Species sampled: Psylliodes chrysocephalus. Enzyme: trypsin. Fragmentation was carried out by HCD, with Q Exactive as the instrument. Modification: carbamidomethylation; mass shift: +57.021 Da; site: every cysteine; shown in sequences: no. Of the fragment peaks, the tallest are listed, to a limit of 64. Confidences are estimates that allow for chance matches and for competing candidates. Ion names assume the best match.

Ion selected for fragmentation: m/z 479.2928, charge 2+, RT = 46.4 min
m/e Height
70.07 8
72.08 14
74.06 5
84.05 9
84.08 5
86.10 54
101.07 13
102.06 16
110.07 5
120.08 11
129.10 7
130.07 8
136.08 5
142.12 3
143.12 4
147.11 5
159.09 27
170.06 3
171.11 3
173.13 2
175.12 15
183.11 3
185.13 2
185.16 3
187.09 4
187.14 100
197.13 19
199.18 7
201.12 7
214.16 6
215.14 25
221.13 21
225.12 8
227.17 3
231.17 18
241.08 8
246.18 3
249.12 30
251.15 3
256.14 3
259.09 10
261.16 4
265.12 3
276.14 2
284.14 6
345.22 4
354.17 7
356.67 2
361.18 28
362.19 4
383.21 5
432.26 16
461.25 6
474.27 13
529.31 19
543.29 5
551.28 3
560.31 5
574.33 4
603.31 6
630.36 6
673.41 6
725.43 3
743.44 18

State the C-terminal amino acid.
It is lysine (K).

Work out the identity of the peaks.
147.11: y1 +K | 246.18: y2 +V | 432.26: y3 +W | 529.31: y4 +P | 630.36: y5 +T | 743.44: y6 +L | 215.14: b2 +TI | 129.10: y1-H2O | 725.43: y6-H2O | 197.13: b2-H2O | 74.06: a1 | 187.14: a2 | 199.18: internal-IL-CO | 227.17: internal-IL | 256.14: internal-PW-CO | 284.14: internal-PW | 383.21: internal-PWV | 70.07: P immonium | 72.08: V immonium | 84.08: K-NH3 immonium | 86.10: L/I immonium | 159.09: W immonium

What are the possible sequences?
#1 TILTPWVK: high, 99%

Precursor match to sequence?
m/z calculated: 479.2920. Resulting error: +1.6 ppm.

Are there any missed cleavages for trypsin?
Missed cleavages: none.